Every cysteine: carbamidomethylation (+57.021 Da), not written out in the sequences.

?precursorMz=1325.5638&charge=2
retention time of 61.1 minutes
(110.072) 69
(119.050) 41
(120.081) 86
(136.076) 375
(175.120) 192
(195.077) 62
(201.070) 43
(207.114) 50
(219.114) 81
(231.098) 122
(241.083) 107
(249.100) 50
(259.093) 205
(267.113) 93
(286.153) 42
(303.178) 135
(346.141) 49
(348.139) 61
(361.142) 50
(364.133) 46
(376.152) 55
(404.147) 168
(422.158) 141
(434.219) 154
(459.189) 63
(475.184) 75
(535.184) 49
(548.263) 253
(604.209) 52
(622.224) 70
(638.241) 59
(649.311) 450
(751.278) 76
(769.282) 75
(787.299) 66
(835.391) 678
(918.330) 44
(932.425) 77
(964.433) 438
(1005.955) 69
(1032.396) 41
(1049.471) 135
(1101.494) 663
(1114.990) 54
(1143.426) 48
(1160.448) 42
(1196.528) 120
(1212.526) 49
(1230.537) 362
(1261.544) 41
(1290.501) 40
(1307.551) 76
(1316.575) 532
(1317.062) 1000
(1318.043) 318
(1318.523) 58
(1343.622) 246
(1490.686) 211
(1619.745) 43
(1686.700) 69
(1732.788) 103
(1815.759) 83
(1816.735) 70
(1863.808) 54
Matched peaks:
mz,ion
175.120,y1
303.178,y2
434.219,y3
548.263,y4
649.311,y5
835.391,y6
964.433,y7
1101.494,y8
1230.537,y9
1343.622,y10
1490.686,y11
1732.788,y13
932.425,y14 2+
1005.955,y15 2+
1049.471,y16 2+
1114.990,y17 2+
1196.528,y18 2+
259.093,b2
422.158,b3
787.299,b6
1160.448,b9
1686.700,b13
286.153,y2-NH3
1212.526,y9-H2O
241.083,b2-H2O
404.147,b3-H2O
535.184,b4-H2O
622.224,b5-H2O
769.282,b6-H2O
1143.426,b9-NH3
231.098,a2
1317.062,prec-NH3 2+
110.072,imm. H
120.081,imm. F
136.076,imm. Y
Candidate peptides:
1. EEYMSFMNQFLEHEWTNMQR	99%
Mods: none
Formula: C116H164N30O36S3
Mass error: +1.7 ppm
Explained intensity: 75%
Backbone bonds with an ion: 17 of 19
Protein match: Disabled homolog 2-interacting protein (DAB2IP, Q5VWQ8)
Observed mass: 2649.113 Da
Order not fixed by the main ion series: N8-Q9

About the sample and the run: The sample was sourced from Homo sapiens. Proteins were digested with trypsin. Fragmentation was done with HCD.